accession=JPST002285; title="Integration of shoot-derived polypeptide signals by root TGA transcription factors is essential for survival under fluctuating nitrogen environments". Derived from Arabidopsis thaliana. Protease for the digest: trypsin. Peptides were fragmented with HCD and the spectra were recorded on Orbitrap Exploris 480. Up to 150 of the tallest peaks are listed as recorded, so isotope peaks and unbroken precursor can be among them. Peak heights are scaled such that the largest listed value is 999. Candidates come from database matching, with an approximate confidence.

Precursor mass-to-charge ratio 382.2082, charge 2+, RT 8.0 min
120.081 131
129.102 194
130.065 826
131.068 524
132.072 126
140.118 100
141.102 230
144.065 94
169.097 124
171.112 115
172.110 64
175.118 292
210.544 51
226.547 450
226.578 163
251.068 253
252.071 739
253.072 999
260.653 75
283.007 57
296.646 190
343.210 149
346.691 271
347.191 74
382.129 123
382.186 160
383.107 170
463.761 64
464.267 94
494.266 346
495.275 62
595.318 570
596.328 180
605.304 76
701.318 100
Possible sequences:
* APTGYVR | 0.95
Modifications: none | Monoisotopic mass: 762.4024 Da | Backbone bonds with an ion: 4 of 6 | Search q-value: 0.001 | Order not fixed by the main ion series: G4-V6
Peak labels: 595.32 (y5) | 494.27 (y4) | 175.12 (y1) | 346.69 (y6++) | 141.10 (a2) | 169.10 (b2) | 347.19 (y6++ isotope)